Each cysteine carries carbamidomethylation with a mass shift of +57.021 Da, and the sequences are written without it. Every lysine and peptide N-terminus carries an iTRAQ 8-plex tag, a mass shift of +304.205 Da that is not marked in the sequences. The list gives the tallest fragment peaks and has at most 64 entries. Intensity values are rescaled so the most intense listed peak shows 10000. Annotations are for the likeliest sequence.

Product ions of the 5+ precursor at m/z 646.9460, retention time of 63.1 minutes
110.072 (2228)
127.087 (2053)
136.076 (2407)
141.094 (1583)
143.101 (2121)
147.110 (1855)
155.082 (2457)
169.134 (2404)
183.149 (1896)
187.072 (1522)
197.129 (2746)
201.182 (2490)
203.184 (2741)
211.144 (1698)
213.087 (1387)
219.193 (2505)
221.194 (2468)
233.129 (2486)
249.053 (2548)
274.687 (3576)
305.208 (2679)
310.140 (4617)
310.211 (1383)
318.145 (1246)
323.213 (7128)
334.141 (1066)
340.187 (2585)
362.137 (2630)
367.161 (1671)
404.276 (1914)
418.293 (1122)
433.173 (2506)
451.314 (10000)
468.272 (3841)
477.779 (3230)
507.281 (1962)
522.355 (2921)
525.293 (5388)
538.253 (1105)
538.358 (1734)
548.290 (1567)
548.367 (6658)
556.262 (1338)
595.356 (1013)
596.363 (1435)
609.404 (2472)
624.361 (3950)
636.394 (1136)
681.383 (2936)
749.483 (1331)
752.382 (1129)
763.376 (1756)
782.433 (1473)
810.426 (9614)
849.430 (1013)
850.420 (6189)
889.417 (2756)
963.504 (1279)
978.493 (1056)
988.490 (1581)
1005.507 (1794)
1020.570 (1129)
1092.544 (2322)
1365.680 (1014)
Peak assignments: y1 = 451.31; y2 = 548.37; y2++ = 274.69; y3++ = 323.21; y6++ = 477.78; b1 = 468.27; b2 = 525.29; b3 = 624.36; b4 = 681.38; b5 = 810.43; b7 = 1020.57; b10 = 1365.68; b2-H2O = 507.28; a3 = 596.36; a5 = 782.43; internal PPD = 310.14; internal PVL = 310.21; internal PYG = 318.15; internal EPL = 340.19; internal GPPD = 367.16; imm Y = 136.08; intact tag = 305.21
Candidate peptides:
1) YGVGEPLESEPVLAVDPYGPPDPPK	0.90
PTMs: only the fixed ones
Chemical formula: C135[13C]14H228N32[15N]2O45
Calculated monoisotopic mass: 3229.7008 Da
Intensity explained: 49%
Bond coverage: 11 of 24
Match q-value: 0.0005
Order taken from the database: P6-L7, E8-E10, P11-G19, P20-D22

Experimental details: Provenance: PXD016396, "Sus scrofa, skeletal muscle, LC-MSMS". The sample was obtained from Sus scrofa domesticus. Sample conditions: run type: fraction series; strain: Duroc x Landrace x Large White crossbred; material: longissimus dorsi skeletal muscle; multiplexed diets: control (1.31% lysine), lysine deficiency (0.83% lysine), lysine rescue, pooled reference; fraction: 10. Enzyme used for proteolysis: trypsin. Measured on Orbitrap Fusion (HCD).